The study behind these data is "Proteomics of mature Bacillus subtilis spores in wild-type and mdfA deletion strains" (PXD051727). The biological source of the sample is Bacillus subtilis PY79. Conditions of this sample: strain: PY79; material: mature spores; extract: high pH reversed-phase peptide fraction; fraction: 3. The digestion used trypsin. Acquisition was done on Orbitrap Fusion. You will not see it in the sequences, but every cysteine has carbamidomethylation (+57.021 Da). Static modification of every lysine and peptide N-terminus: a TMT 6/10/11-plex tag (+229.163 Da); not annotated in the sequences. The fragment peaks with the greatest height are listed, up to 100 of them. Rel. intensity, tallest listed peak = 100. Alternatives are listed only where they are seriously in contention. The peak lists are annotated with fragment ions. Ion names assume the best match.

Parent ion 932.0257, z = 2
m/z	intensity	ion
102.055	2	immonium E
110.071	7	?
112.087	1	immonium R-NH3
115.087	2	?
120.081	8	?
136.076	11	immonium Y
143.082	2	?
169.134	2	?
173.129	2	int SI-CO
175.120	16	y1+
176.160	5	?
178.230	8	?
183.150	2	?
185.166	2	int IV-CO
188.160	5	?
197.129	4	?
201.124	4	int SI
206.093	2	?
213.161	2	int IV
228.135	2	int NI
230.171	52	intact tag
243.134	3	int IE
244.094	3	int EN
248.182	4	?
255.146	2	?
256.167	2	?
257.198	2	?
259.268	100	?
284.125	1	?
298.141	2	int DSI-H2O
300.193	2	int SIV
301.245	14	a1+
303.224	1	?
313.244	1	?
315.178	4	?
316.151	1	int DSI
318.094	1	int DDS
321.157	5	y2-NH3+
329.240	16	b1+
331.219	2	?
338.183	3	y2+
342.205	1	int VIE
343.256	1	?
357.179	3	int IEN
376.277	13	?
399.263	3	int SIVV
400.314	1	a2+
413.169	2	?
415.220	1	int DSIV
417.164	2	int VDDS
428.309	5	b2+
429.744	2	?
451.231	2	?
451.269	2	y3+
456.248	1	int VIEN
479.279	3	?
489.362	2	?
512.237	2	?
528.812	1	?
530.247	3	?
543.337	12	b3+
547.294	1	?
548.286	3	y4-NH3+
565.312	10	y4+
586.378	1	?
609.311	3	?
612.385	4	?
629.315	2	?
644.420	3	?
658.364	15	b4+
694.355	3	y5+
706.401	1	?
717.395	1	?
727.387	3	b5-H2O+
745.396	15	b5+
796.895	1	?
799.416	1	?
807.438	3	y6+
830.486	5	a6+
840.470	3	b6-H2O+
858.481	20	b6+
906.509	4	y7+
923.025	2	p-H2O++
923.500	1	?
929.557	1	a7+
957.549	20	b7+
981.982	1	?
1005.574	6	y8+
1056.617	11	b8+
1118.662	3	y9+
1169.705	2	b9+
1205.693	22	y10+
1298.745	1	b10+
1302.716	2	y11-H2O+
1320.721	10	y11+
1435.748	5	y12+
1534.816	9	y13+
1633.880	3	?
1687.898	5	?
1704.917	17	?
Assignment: VVDDSIVVIENIYR (99%)
Calculated mass: 1862.0352 Da
Precursor error: +0.9 ppm
Share of listed intensity explained: 59%
Cleavages seen: 13 of 13
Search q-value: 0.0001
Residues whose order the peaks leave open: none